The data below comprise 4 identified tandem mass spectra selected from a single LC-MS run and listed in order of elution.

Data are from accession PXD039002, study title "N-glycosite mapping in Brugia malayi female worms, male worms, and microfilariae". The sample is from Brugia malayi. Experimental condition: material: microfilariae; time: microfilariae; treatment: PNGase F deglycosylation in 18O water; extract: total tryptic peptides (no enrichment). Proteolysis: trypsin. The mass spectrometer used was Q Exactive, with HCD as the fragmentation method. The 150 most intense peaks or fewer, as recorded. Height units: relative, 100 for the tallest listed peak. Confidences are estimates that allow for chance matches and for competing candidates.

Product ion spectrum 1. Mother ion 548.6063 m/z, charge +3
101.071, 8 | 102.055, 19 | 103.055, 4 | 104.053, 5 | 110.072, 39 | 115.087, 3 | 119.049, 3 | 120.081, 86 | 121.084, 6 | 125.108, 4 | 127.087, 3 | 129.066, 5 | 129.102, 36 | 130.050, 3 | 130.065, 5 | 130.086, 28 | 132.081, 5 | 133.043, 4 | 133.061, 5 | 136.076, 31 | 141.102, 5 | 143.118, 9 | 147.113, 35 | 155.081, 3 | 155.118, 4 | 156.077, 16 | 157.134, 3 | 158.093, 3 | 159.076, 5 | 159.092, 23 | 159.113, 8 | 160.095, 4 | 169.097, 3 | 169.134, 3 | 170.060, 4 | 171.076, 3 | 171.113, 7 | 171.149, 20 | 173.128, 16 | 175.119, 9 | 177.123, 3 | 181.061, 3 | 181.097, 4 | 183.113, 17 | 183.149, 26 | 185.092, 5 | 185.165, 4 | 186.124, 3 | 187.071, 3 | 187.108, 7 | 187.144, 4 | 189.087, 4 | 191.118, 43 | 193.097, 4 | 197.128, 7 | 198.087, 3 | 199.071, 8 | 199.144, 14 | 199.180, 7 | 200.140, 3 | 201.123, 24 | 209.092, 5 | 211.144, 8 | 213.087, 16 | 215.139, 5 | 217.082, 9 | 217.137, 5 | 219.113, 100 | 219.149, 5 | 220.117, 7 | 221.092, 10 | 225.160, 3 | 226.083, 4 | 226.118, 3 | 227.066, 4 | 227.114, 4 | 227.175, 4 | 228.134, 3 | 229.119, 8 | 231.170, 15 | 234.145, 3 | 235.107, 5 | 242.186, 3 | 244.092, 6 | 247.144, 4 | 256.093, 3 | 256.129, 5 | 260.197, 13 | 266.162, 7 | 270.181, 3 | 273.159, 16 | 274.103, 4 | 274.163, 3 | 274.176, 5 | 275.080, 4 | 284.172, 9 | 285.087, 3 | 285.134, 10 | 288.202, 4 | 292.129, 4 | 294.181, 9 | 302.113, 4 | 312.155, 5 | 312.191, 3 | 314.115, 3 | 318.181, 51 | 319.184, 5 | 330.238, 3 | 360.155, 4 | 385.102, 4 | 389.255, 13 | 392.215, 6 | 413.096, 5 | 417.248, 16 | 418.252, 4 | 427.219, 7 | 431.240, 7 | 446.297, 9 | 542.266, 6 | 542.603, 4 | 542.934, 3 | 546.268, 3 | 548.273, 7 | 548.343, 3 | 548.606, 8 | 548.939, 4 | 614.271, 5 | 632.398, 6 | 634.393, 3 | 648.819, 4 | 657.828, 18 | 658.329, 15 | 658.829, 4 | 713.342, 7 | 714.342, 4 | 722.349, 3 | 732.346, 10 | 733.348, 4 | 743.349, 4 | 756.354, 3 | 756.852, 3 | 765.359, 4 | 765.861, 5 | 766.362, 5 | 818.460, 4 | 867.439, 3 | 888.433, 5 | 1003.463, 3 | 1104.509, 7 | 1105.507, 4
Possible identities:
- LSEPLTDGVWDFHK (secure)
PTMs: none
Explained intensity: 37%
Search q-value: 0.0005
Order taken from the database: G8-V9
Marked peaks:
y1 147.113
y2 284.172
y3 431.240
y4 546.268
y5 732.346
y7 888.433
y8 1003.463
y9 1104.509
y11²⁺ 657.828
y12²⁺ 722.349
y13²⁺ 765.861
b2 201.123
b4 427.219
y1-H2O 129.102
y1-NH3 130.086
y2-H2O 266.162
y11-H2O²⁺ 648.819
y12-H2O²⁺ 713.342
b2-H2O 183.113
b3-H2O 312.155
a2 173.128
p³⁺ 548.606
internal-TDG-H2O 256.093
internal-TDG 274.103
internal-PLT-H2O 294.181
internal-PLT 312.191
immonium E 102.055
immonium H 110.072
immonium F 120.081
immonium W 159.092
immonium F 13C 121.084
immonium W 13C 160.095
p³⁺ 13C 548.939
y11²⁺ 13C 658.329
y11²⁺ 13C2 658.829
y5 13C 733.348
y13²⁺ 13C 766.362
y9 13C 1105.507

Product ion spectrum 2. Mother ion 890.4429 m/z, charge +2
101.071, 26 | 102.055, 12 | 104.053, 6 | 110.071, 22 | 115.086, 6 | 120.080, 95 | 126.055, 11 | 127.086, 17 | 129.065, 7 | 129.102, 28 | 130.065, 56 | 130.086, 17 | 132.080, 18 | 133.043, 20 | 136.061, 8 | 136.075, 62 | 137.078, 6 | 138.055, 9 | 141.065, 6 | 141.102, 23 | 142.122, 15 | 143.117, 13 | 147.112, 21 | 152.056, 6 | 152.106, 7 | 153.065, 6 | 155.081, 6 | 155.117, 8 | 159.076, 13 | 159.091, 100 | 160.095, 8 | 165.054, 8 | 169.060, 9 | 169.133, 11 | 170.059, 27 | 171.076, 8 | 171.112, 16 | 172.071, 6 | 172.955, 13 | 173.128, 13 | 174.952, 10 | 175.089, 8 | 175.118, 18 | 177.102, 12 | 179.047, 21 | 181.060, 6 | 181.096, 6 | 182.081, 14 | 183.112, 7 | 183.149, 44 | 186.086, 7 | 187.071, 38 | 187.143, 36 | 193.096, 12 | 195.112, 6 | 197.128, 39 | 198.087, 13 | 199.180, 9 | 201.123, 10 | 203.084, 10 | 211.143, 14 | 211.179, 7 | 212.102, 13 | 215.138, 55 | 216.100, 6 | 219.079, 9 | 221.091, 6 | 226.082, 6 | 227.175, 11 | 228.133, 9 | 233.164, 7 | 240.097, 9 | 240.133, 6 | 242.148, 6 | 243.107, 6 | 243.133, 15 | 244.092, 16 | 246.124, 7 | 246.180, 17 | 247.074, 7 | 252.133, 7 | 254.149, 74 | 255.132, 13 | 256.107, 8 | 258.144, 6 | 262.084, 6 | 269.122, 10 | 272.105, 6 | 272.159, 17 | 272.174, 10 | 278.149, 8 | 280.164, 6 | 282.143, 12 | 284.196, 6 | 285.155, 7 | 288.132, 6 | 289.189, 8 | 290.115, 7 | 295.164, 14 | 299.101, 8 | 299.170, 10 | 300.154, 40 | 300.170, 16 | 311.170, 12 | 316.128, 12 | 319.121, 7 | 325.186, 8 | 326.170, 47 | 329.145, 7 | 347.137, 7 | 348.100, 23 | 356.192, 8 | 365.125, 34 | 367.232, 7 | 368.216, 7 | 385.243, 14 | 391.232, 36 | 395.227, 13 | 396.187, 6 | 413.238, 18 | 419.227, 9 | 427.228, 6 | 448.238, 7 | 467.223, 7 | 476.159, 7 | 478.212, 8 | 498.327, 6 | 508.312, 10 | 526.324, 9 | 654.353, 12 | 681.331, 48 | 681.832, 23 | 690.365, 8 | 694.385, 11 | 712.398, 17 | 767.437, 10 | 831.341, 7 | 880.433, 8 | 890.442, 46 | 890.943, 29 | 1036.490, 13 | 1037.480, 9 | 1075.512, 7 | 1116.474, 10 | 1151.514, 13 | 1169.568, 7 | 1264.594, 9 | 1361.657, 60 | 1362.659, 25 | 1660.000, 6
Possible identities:
- ITGFPLDMNTLESDVK (secure)
PTMs: none
Explained intensity: 34%
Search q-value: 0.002
Order taken from the database: I1-T2, M8-T10, L11-E12, S13-D14
Marked peaks:
y1 147.112
y2 246.180
y4 448.238
y6 690.365
y9 1036.490
y10 1151.514
y11 1264.594
y12 1361.657
y12²⁺ 681.331
b2 215.138
b3 272.159
b4 419.227
y1-H2O 129.102
y1-NH3 130.086
b2-H2O 197.128
b3-H2O 254.149
a2 187.143
a4 391.232
p²⁺ 890.442
internal-PLD 326.170
internal-MNT 347.137
immonium E 102.055
immonium M 104.053
immonium F 120.080
y12²⁺ 13C 681.832
p²⁺ 13C 890.943
y12 13C 1362.659

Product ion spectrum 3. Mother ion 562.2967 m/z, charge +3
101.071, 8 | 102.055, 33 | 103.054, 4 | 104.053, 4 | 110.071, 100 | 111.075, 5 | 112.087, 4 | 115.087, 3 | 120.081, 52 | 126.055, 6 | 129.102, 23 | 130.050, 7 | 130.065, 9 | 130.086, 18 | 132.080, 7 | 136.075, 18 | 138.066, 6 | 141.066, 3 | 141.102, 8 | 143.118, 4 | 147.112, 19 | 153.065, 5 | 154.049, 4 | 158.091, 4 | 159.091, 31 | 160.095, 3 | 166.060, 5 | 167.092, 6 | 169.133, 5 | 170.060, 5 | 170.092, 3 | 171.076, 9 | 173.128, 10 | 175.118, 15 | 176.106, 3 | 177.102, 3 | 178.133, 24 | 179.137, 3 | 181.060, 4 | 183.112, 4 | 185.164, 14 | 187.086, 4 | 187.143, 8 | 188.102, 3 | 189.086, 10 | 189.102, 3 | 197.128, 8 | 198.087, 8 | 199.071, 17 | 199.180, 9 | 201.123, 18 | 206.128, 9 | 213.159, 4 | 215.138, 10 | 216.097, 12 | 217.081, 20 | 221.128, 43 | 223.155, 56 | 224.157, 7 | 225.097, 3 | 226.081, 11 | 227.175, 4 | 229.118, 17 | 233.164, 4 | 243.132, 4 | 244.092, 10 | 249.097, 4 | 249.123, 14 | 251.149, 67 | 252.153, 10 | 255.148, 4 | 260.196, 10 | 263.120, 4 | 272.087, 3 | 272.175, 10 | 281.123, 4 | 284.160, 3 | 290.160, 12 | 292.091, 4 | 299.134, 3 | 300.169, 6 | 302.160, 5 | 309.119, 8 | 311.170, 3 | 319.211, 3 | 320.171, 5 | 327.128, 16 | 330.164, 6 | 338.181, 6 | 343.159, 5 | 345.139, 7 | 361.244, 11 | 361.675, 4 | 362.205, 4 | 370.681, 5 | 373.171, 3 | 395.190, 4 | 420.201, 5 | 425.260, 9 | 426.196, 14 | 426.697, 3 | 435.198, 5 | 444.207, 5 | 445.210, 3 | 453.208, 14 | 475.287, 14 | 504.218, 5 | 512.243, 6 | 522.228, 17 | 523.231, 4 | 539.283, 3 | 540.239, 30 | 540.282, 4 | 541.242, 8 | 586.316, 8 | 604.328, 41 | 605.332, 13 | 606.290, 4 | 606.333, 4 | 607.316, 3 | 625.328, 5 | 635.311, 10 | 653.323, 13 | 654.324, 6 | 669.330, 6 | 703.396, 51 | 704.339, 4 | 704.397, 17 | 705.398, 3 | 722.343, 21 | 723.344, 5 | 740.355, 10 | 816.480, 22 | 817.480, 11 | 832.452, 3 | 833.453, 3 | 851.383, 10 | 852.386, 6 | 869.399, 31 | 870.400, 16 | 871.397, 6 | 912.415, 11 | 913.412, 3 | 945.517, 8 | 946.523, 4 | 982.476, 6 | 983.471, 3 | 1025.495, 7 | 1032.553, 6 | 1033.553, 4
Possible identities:
- HLSDSLSELVENTLK (secure)
PTMs: none
Explained intensity: 67%
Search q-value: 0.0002
Order taken from the database: H1-L2
Marked peaks:
y1 147.112
y2 260.196
y3 361.244
y4 475.287
y5 604.328
y6 703.396
y7 816.480
y8 945.517
y9 1032.553
b2 251.149
b3 338.181
b4 453.208
b5 540.239
b6 653.323
b7 740.355
b7²⁺ 370.681
b8 869.399
b8²⁺ 435.198
b9 982.476
y1-H2O 129.102
y1-NH3 130.086
y5-H2O 586.316
b3-H2O 320.171
b5-H2O 522.228
b6-H2O 635.311
b7-H2O 722.343
b7-H2O²⁺ 361.675
b8-H2O 851.383
b8-H2O²⁺ 426.196
b13-H2O²⁺ 704.339
a2 223.155
a5 512.243
a6 625.328
internal-LS-CO 173.128
internal-LS-H2O 183.112
internal-LV-CO 185.164
internal-TL-CO 187.143
internal-NT-CO 188.102
internal-SE-CO 189.086
internal-TL-H2O 197.128
internal-NT-H2O 198.087
internal-SE-H2O 199.071
internal-LS 201.123
internal-LV 213.159
internal-TL 215.138
internal-NT 216.097
internal-SE 217.081
internal-EN-H2O 226.081
internal-VE 229.118
internal-EL 243.132
internal-EN 244.092
internal-ENT-H2O 327.128
internal-LSE 330.164
internal-VEN 343.159
internal-ENT 345.139
internal-VENT 444.207
immonium E 102.055
immonium H 110.071
immonium H 13C 111.075
a2 13C 224.157
b2 13C 252.153
b8-H2O²⁺ 13C 426.697
internal-VENT 13C 445.210
b5-H2O 13C 523.231
b5 13C 541.242
y5 13C 605.332
y5 13C2 606.333
b6 13C 654.324
y6 13C 704.397
y6 13C2 705.398
b7-H2O 13C 723.344
y7 13C 817.480
b8-H2O 13C 852.386
b8 13C 870.400
b8 13C2 871.397
y8 13C 946.523
b9 13C 983.471
y9 13C 1033.553
Apparently also in the isolation window: TFLIWINEEDHLR, charge 3, m/z 562.63; its peaks: y1 175.118, b2 249.123, b3 362.205, y3 425.260, y5 669.330, y7 912.415, y8 1025.495

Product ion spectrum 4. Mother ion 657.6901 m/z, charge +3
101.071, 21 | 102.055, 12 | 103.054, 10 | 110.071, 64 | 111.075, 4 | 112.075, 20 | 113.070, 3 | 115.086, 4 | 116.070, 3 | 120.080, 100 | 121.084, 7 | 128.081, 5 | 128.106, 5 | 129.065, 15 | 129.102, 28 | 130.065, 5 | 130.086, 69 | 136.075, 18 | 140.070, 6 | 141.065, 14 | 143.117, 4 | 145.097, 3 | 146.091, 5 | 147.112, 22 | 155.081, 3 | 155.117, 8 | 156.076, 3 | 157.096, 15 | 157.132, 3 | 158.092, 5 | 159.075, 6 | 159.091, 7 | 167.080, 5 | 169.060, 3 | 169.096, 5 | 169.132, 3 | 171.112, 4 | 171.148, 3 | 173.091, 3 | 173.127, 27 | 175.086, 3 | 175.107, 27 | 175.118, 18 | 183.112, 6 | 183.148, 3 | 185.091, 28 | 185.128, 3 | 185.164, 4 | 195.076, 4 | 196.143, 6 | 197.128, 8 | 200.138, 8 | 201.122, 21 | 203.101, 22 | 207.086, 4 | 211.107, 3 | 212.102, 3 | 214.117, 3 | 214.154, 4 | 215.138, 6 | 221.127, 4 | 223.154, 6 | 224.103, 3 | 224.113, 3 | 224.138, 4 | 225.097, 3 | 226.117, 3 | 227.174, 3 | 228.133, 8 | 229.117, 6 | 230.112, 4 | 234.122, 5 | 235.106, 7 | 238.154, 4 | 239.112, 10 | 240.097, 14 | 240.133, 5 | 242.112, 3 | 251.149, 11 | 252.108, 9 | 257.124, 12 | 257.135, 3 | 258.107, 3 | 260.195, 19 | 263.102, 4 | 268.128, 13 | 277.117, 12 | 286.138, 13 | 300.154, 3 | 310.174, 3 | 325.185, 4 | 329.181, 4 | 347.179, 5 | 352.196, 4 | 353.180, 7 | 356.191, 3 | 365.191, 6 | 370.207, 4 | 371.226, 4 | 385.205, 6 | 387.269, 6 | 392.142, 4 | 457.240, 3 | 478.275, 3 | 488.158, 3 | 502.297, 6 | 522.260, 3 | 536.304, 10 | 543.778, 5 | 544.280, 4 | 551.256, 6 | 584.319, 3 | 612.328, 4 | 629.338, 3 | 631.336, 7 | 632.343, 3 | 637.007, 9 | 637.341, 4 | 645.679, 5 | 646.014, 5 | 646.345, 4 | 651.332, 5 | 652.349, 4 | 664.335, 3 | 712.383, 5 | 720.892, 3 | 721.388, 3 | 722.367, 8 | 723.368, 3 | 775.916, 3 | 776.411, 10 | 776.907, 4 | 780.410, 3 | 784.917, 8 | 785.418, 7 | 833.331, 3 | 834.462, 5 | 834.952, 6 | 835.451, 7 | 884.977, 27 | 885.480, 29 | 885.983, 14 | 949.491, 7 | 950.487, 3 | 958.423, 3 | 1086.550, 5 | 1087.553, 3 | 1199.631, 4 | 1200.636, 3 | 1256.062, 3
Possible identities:
- TTTVQQILHNIADFELK (secure)
PTMs: none
Explained intensity: 63%
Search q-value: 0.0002
Order taken from the database: T3-V4, Q6-I7, F14-E15
Marked peaks:
y1 147.112
y2 260.195
y4 536.304
y5 651.332
y6 722.367
y7 835.451
y8 949.491
y9 1086.550
y9²⁺ 543.778
y10 1199.631
y12²⁺ 720.892
y13²⁺ 784.917
y15²⁺ 884.977
b2 203.101
y1-H2O 129.102
y1-NH3 130.086
y3-H2O 371.226
y12-NH3²⁺ 712.383
y13-H2O²⁺ 775.916
y13-NH3²⁺ 776.411
b2-H2O 185.091
b3-H2O 286.138
b4-H2O 385.205
b12-NH3²⁺ 652.349
a2 175.107
internal-IA-CO 157.132
internal-TV-CO 173.127
internal-TV-H2O 183.112
internal-IA 185.128
internal-VQ-CO 200.138
internal-TV 201.122
internal-LH-CO 223.154
internal-HN-CO 224.113
internal-IL 227.174
internal-VQ 228.133
internal-DF-CO 235.106
internal-LH 251.149
internal-HN 252.108
internal-QQ 257.124
internal-DF 263.102
internal-FE 277.117
internal-IAD 300.154
internal-TVQ 329.181
internal-VQQ 356.191
internal-LHN 365.191
internal-QQI 370.207
internal-DFE 392.142
internal-TVQQ 457.240
internal-ILHN 478.275
immonium Q 101.071
immonium E 102.055
immonium H 110.071
immonium F 120.080
immonium H 13C 111.075
immonium F 13C 121.084
y9²⁺ 13C 544.280
y12²⁺ 13C 721.388
y6 13C 723.368
y13-NH3²⁺ 13C 776.907
y13²⁺ 13C 785.418
y15²⁺ 13C 885.480
y15²⁺ 13C2 885.983
y8 13C 950.487
y9 13C 1087.553
y10 13C 1200.636